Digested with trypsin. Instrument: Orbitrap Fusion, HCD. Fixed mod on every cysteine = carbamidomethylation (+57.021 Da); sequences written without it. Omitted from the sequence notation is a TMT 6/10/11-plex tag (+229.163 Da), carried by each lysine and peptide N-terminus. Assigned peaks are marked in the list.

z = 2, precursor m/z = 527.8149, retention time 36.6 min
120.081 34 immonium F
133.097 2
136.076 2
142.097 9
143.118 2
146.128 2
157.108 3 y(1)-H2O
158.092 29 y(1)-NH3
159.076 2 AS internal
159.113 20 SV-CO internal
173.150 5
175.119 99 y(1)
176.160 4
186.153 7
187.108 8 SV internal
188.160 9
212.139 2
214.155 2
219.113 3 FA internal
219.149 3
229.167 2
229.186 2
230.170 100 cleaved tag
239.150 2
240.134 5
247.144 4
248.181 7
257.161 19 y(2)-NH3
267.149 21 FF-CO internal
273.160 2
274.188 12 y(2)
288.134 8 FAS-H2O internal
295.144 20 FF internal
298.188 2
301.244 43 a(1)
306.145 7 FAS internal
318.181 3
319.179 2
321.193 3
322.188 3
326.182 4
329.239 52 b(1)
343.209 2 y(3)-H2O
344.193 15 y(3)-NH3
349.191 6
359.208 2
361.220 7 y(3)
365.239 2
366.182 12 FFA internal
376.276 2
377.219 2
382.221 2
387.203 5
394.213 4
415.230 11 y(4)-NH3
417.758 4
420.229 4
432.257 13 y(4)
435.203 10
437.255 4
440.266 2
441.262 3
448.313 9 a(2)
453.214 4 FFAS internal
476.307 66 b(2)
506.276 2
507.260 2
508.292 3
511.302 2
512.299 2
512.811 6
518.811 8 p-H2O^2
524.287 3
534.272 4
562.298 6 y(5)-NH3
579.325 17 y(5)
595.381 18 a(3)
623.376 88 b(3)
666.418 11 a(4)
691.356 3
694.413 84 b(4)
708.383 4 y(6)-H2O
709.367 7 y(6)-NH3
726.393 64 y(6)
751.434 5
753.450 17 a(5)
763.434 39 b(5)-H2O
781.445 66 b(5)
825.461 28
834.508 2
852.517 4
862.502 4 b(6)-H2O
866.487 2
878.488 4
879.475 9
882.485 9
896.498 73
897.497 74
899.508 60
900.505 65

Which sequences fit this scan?
VFFASVR
Reliability: 99%

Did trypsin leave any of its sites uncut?
There are none.

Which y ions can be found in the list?
y1, y2, y3, y4, y5 and y6.

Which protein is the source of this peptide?
Misshapen-like kinase 1 (Mink1, F1LP90), residues 1310 to 1316 (not unique: other genes encoding it, 3).